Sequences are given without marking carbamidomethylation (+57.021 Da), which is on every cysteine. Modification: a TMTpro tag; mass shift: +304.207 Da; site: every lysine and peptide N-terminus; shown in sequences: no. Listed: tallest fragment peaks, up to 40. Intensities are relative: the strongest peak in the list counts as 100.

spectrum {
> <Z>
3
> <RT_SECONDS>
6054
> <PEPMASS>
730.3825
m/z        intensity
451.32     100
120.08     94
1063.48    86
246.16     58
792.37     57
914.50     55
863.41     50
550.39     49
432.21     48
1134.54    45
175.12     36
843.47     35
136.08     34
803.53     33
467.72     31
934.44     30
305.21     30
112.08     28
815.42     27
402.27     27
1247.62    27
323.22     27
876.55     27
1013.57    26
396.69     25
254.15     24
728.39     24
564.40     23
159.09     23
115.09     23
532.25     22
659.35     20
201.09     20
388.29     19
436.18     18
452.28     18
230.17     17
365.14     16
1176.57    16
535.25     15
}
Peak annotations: 1063.48 b7 | 246.16 y2 | 792.37 b4 | 914.50 y9 | 863.41 b5 | 175.12 y1 | 843.47 y8 | 934.44 b6 | 305.21 whole tag | 1013.57 y10 | 659.35 y6 | 1176.57 b8
Best candidate: NEEDAAELVALAQAVN(deam)AR
Conf.: 0.90
Other possibilities: NEEDAAELVALAQ(deam)AVNAR, 0.10
The peaks do not settle the modification site.
Mods: deamidation on N16
Formula: C86[13C]7H154N24[15N]2O34
Intensity explained: 36%
Backbone bonds with an ion: 10 of 17
Source protein: Ubiquitin-like modifier-activating enzyme 1 (UBA1, P22314)
Organism: Homo sapiens
Neutral mass: 2188.126 Da
Residues the ladder does not order: N1-D4, L11-A12, Q13-N16

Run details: Sample: Homo sapiens. Protease for the digest: trypsin. Instrument: Orbitrap Exploris 480, HCD.